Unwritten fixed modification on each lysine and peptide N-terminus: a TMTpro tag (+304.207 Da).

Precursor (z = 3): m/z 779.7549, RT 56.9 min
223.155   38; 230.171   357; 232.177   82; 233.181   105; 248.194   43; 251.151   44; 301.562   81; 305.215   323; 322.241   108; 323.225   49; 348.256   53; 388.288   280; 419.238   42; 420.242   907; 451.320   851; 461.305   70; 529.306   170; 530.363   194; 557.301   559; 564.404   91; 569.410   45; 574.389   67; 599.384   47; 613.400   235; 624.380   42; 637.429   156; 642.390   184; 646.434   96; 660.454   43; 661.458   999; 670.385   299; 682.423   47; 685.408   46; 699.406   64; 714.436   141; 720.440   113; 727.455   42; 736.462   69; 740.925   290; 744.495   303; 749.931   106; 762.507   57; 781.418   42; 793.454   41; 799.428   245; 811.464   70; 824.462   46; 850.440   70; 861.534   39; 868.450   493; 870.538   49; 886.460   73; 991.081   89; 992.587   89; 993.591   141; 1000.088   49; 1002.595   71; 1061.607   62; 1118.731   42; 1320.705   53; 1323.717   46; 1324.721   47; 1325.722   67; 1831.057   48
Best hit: DHIES[Phospho]PKT[Phospho]PIK
Confidence: 99%
Formula: C80[13C]21H170N18[15N]6O33P2; Theoretical neutral mass: 2336.2364 Da; Mass error: +2.8 ppm; Bond coverage: 7 of 10; Species: Mus musculus; Order not shown by the fragments: S5-T8
What each peak is: 451.320 [y1], 564.404 [y2], 661.458 [y3], 420.242 [b1], 557.301 [b2], 670.385 [b3], 799.428 [b4], 744.495 [y4-H3PO4], 824.462 [y4-H2O], 637.429 [y6-H3PO4++], 781.418 [b4-H2O], 868.450 [b5-H3PO4], 699.406 [b7-H3PO4++], 529.306 [a2], 642.390 [a3], 223.155 [int(HI-CO)], 251.151 [int(HI)], 530.363 [int(PK)], 305.215 [cleaved tag]

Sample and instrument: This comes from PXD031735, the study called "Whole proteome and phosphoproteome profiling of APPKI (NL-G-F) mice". In terms of species, the sample is from Mus musculus. The sample: material: brain. The digestion used trypsin. Instrument and fragmentation method: Q Exactive HF, HCD.